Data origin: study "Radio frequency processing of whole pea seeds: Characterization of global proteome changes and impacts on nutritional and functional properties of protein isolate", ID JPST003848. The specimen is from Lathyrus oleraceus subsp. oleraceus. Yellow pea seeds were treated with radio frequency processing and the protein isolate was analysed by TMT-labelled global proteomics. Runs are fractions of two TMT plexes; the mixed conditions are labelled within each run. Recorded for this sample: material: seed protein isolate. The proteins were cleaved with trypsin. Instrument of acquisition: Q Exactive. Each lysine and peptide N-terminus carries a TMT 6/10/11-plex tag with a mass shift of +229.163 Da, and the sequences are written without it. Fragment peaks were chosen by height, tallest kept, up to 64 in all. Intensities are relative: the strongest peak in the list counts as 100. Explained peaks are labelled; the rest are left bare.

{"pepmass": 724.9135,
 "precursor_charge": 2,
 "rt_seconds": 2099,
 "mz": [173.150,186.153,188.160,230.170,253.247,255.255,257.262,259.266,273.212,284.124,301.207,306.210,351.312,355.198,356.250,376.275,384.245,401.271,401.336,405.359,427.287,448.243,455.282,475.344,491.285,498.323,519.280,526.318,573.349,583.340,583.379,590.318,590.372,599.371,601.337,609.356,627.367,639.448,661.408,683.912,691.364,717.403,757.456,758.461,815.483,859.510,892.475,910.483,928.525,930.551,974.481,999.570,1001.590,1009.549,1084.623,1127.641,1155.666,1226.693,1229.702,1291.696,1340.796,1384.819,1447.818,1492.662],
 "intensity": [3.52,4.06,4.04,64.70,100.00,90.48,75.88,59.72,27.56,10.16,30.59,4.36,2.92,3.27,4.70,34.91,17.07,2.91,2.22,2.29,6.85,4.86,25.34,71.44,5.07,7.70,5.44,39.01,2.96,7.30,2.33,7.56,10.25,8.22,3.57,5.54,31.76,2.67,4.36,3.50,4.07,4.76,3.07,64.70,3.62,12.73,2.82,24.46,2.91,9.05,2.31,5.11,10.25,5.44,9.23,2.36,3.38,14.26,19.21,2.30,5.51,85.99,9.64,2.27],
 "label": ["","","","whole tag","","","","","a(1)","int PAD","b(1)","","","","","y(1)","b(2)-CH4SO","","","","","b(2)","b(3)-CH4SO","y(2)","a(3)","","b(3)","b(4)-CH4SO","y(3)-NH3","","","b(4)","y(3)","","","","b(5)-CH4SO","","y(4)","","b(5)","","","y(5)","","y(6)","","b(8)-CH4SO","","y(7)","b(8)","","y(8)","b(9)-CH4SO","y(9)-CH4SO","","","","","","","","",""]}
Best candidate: AM(ox)AATPADVK (prob. 0.99)
Modified residues: oxidation on M2; Formula: C57[13C]8H111N13[15N]2O19S; Calculated monoisotopic mass: 1447.8110 Da; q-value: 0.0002; Stretches of unproven order: none